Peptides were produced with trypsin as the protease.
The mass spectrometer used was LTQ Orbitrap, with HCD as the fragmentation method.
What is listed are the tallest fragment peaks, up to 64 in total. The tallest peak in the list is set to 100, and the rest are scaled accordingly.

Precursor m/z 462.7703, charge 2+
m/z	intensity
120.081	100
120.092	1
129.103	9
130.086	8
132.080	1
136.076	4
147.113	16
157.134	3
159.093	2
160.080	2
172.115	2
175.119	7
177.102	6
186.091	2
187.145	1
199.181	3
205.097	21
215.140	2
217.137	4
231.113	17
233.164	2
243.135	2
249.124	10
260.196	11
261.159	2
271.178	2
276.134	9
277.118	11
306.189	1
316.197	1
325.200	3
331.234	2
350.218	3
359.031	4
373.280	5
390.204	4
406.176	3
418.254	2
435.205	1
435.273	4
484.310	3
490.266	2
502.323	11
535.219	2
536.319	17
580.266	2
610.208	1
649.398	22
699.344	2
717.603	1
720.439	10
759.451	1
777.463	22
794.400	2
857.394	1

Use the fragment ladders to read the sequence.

The 2+ precursor at m/z 462.7703 corresponds to a neutral mass of 923.526 Da.

The y ladder begins at 19.018 (water plus a proton) and is read from the C-terminus:
y1 175.119: +156.101 = R
y3 435.273: +260.154 = a gap that could be F + L/I
y4 536.319: +101.046 = T
y5 649.398: +113.079 = L/I
y6 720.439: +71.041 = A
y7 777.463: +57.024 = G
Final y -> MH+: 147.07 = F

The b ions, taken from the N-terminus, build up from a proton (1.007):
b2 205.097: +204.090 = a gap that could be F + G
b3 276.134: +71.037 = A
b5 490.266: +214.132 = a gap that could be L/I + T
Going from the last b ion to the whole peptide (MH+ minus water): 416.26 = a gap that this step does not resolve

Putting the steps together: FGALT<gap 260.154>R. This is not a full sequence. Any L could be I.

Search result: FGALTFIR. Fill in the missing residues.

FI accounts for the 260.154 gap (calc. 260.152).
The whole peptide comes to 923.523 Da, against 923.526 measured.

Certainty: firm
Assignments: imm F at 120.081 | y5 at 649.398 | y7 at 777.463 | b2 at 205.097 | int TF-H2O at 231.113 | y4 at 536.319 | y6 at 720.439 | int TF at 249.124 | b3 at 276.134 | y1 at 175.119 | a2 at 177.102 | y3 at 435.273 | int FI at 261.159 | int LT at 215.140 | y2-NH3 at 271.178 | int FI-CO at 233.164 | b5 at 490.266 | y5-H2O 2+ at 316.197 | y7-H2O at 759.451 | int LT-CO at 187.145